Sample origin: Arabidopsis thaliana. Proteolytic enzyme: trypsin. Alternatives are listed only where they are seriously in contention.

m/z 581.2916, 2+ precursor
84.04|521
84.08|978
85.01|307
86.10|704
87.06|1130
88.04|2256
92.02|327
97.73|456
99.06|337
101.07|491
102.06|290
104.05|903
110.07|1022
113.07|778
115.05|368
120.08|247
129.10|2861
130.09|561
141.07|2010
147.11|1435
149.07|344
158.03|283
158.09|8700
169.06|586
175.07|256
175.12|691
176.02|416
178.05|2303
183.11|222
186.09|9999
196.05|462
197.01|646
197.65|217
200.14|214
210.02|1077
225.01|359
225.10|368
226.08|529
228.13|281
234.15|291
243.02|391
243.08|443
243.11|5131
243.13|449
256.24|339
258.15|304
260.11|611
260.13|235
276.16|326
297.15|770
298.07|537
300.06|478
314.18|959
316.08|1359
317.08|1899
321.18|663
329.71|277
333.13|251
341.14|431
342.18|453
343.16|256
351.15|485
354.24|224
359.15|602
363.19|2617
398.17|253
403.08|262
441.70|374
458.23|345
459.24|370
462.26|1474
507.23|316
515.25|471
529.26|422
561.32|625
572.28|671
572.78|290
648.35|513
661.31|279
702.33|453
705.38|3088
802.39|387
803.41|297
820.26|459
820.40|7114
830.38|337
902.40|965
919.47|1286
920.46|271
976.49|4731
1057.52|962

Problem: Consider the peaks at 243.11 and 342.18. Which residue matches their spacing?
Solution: The gap equals 99.07 and corresponds to valine (V), which has a residue mass of 99.07.

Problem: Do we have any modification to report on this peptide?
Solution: Yes. Mods: deamidation on N5.

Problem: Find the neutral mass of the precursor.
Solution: Applying (m/z − 1.00728) × 2 yields 1160.569 Da.

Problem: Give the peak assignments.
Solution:
147.11: y1
276.16: y2
363.19: y3
462.26: y4
561.32: y5
648.35: y6
705.38: y7
820.40: y8
919.47: y9
976.49: y10
186.09: b2
243.11: b3
342.18: b4
129.10: y1-H2O
130.09: y1-NH3
258.15: y2-H2O
802.39: y8-H2O
169.06: b2-NH3
225.10: b3-H2O
226.08: b3-NH3
87.06: a1
158.09: a2
314.18: a4
572.28: p-H2O++
572.78: p-NH3++
228.13: AGV internal
343.16: AGVN[+0.9840] internal
359.15: VN[+0.9840]GS internal
84.04: imm E-H2O
84.08: imm K-NH3
102.06: imm E

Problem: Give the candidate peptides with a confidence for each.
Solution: NAGVN[+0.9840]GSVVSEK
How sure: firm
Lower-ranked matches: none close

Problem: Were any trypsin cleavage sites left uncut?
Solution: None present.

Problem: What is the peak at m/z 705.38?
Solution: The peak at m/z 705.38 is assigned to y7, which represents the last 7 residues (GSVVSEK), charge 1+.